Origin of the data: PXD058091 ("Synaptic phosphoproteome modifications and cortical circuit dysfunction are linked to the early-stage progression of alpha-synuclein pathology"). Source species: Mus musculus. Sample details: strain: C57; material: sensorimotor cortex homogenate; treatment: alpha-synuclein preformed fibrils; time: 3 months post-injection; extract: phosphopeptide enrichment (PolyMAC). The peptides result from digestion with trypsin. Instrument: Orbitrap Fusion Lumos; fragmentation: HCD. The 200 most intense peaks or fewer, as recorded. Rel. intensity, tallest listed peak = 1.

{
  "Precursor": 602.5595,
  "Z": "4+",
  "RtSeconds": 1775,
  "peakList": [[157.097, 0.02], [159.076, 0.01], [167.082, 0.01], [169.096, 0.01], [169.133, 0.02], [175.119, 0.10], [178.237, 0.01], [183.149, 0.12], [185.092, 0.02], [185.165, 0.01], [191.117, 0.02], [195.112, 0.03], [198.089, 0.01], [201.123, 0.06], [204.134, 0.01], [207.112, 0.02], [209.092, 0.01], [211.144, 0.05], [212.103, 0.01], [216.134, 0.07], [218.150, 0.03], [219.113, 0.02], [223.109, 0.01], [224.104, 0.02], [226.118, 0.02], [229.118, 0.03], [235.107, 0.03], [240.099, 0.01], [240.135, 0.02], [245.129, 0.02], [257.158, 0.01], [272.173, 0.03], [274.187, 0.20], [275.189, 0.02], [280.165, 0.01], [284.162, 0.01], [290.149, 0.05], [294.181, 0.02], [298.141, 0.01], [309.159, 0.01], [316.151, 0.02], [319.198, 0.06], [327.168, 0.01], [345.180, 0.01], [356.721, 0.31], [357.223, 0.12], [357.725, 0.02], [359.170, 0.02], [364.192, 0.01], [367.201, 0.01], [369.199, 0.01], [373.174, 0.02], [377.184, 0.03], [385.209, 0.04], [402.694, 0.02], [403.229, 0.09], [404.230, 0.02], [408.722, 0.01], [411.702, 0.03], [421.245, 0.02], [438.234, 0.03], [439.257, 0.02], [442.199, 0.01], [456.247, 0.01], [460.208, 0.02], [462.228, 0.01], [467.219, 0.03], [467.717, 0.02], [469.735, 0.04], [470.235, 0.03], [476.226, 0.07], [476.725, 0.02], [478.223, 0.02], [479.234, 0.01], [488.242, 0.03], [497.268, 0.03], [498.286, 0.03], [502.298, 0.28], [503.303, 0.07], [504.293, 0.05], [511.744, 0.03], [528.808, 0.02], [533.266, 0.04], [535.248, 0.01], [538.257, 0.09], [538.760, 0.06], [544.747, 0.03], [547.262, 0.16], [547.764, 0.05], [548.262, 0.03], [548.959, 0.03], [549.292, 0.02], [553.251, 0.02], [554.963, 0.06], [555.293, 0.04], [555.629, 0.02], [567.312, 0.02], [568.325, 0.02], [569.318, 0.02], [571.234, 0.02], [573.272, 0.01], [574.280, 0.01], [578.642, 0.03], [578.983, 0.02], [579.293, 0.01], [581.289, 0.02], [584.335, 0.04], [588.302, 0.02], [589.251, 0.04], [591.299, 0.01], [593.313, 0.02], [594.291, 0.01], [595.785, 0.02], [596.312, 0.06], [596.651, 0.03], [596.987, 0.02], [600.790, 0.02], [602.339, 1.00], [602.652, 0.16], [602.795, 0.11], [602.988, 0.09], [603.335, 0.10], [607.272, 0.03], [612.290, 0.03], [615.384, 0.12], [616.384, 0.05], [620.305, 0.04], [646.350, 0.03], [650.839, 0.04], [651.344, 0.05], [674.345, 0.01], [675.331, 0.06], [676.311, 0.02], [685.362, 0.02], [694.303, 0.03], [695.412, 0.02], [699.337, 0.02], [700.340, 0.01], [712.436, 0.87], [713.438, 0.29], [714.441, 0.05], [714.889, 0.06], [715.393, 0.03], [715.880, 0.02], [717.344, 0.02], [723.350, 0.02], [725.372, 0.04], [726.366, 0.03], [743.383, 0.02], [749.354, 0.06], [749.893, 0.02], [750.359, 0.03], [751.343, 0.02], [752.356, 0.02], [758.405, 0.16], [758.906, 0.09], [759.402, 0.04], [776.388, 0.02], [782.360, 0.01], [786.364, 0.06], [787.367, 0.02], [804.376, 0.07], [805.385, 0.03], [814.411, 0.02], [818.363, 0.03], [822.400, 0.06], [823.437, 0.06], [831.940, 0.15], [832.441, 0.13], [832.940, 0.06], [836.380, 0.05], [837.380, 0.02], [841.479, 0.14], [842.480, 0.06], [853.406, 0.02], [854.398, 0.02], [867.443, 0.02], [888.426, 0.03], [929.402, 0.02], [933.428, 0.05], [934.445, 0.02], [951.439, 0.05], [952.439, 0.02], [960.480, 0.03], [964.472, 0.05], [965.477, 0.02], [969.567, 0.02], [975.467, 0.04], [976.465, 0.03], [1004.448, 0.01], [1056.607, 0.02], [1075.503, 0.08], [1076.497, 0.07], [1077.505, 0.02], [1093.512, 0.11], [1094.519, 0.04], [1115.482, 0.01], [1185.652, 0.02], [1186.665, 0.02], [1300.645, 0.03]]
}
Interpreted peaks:
175.119 y1
675.331 y5
804.376 y6
402.694 y6^2
960.480 y7
1075.503 y8
538.257 y8^2
359.170 y8^3
1300.645 y10
650.839 y10^2
831.940 y13^2
554.963 y13^3
588.302 y19^4
786.364 y6-H2O
823.437 y13-NH3^2
240.099 b3-NH3
467.219 b5-H2O
581.289 b6-NH3
538.760 y8^2 13C
555.293 y13^3 13C
555.629 y13^3 13C2
651.344 y10^2 13C
787.367 y6-H2O 13C
805.385 y6 13C
832.441 y13^2 13C
832.940 y13^2 13C2
1076.497 y8 13C
1077.505 y8 13C2
Putative peptide: GQAVELM[Oxidation]KPHKPDREDEKQR
Confidence in the match: 0.90
Lower-ranked matches: none
Mods: oxidation on M7
Monoisotopic mass: 2406.2074 Da
Matched intensity: 14%
Cleavages seen: 8 of 19
From protein: Protein phosphatase 1E (Ppm1e, Q80TL0)
Protein positions: 355-374
Observed mass: 2406.209 Da
Residues the ladder does not order: Q2-M7, K8-H10, K11-P12, D16-Q19
Likely interfering peptide: AAFSKDESKEPIVEVR, charge 3, m/z 602.32; its peaks: y2 274.187, b3 290.149, y3 403.229, y4 502.298, y5 615.384, b6 620.305, y6 712.436, y7 841.479, b9 964.472, y8 969.567, b10 1093.512